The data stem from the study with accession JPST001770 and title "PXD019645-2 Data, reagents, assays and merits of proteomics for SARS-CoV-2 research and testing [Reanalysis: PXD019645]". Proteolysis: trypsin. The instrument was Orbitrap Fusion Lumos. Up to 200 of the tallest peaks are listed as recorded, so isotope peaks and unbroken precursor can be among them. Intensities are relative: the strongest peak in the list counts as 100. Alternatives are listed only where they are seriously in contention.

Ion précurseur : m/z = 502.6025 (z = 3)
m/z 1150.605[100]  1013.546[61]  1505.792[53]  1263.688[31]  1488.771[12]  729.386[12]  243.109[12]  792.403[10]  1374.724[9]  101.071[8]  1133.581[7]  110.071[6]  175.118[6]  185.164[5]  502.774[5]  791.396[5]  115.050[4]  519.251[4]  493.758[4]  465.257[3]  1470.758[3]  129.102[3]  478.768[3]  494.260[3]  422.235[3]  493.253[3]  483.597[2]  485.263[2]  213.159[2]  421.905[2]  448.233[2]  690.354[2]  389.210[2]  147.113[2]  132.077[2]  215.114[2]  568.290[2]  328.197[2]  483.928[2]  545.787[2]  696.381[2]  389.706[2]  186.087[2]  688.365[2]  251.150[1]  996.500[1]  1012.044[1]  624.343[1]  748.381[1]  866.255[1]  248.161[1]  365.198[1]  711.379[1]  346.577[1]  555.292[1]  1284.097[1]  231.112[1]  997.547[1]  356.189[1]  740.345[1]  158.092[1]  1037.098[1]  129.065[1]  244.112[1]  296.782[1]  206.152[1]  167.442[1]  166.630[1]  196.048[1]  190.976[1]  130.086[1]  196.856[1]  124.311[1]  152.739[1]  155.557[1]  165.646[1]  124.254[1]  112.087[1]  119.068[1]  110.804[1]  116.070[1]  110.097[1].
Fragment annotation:
175.118: y1+ +R
519.251: y5+
729.386: y7+ +PL
365.198: y7++
478.768: y9++ +AR
1013.546: y10+ +G
1150.605: y11+ +H
1263.688: y12+ +L
696.381: y13++ +Q
483.597: y14+++ +G
115.050: b2+ +GG
243.109: b3+ +Q
356.189: b4+ +L
493.253: b5+ +H
389.210: b8++ +GAR
158.092: y1-NH3+
711.379: y7-H2O+
1133.581: y11-NH3+
1374.724: y13-NH3+
215.114: a3+
328.197: a4+
465.257: a5+
1505.792: parent+
129.065: GA internal
186.087: GQ internal
251.150: LH internal
101.071: immonium Q
110.071: immonium H
112.087: immonium R-NH3
244.112: b3+ 13C
483.928: y14+++ 13C
Peptide: GGQLHGARPLGTGER [99%]
Modified residues: none
Formula: C62H104N24O20
Matched intensity: 77%
Backbone bonds with an ion: 9 of 14
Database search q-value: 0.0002
Observed mass: 1504.786 Da
Stretches of unproven order: A7-R8, P9-L10, G11-E14